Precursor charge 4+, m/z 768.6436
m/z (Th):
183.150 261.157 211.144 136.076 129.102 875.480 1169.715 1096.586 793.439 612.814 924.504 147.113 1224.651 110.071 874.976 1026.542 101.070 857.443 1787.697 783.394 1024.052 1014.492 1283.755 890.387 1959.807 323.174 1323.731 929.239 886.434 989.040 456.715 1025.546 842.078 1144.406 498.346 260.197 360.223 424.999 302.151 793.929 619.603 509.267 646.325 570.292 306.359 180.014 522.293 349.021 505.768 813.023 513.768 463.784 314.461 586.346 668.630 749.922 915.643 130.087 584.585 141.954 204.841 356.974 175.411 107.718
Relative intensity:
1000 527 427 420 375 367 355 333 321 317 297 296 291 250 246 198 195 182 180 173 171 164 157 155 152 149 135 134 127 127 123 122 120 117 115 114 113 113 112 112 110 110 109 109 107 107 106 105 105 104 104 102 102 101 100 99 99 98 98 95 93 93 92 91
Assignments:
  147.113 y1 +K
  261.157 y2 +N
  360.223 y3 +V
  1024.052 y18++
  211.144 b2 +PL
  646.325 b6
  783.394 b7 +H
  456.715 b8++ +E
  612.814 b11++ +LAQ
  129.102 y1-H2O
  130.087 y1-NH3
  886.434 b16-NH3++
  183.150 a2
  101.070 Q immonium
  110.071 H immonium
  136.076 Y immonium
First choice: PLSNAYHELAQVYSTNNPSELRNLVNK - 90%
Molecular formula: C134H211N39O44; Theoretical neutral mass: 3070.5472 Da; Error: -0.6 ppm; Explained intensity: 40%; Observed mass: 3070.545 Da; Residues the ladder does not order: P1-L2, S3-Y6, A10-Q11, V12-L24

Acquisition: organism=Homo sapiens. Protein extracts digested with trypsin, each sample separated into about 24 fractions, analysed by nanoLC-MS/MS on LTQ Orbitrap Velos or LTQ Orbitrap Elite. Enzyme used for proteolysis: trypsin. Precursor fragmentation: HCD.